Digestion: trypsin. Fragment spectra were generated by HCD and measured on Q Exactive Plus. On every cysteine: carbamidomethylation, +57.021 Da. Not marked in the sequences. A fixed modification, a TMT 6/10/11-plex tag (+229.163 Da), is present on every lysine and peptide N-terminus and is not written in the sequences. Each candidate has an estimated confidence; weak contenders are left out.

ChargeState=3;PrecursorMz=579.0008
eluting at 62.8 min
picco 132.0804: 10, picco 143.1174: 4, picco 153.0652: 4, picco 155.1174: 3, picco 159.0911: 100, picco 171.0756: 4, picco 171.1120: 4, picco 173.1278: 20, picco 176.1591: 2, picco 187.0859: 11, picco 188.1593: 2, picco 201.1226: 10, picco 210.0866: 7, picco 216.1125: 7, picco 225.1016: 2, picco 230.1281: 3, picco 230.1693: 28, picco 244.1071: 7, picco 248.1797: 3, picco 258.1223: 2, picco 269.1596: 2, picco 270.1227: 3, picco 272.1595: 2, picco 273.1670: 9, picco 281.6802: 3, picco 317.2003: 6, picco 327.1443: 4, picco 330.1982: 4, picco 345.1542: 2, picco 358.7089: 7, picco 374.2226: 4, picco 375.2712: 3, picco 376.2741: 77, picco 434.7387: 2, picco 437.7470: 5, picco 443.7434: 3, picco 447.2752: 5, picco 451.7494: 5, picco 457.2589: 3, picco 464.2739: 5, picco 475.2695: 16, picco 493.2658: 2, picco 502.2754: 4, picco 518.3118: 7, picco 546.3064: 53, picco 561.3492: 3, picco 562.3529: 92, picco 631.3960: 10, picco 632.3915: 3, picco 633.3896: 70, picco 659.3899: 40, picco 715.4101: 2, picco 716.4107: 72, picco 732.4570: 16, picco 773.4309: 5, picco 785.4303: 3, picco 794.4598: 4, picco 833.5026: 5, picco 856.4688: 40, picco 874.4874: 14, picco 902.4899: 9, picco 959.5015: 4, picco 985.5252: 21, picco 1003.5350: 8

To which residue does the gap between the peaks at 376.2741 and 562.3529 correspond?
That is a gap of 186.0788, so it matches tryptophan (W) (residue mass 186.0793).

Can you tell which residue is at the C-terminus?
That is lysine (K).

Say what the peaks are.
159.0911 = imm. W, 562.3529 = y2+, 376.2741 = y1+, 716.4107 = b6+, 633.3896 = y3+, 546.3064 = b4+, 659.3899 = b5+, 230.1693 = intact tag, 985.5252 = b8-H2O+, 173.1278 = internal TV-CO, 475.2695 = b3+, 732.4570 = y4+, 631.3960 = a5+, 201.1226 = internal TV, 273.1670 = y2-NH3++, 902.4899 = b7+, 1003.5350 = b8+, 518.3118 = a4+, 216.1125 = internal GW-CO, 244.1071 = internal GW, 317.2003 = b1+, 833.5026 = y5+, 447.2752 = a3+, 374.2226 = b2+, 171.1120 = internal LG, 143.1174 = internal LG-CO, 327.1443 = internal GWT-H2O, 230.1281 = internal AW-CO, 281.6802 = y2++, 457.2589 = b3-H2O+, 272.1595 = internal TVA, 345.1542 = internal GWT, 258.1223 = internal AW

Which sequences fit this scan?
SGTALGWTVAWK
Certainty: firm
Other possibilities: nothing close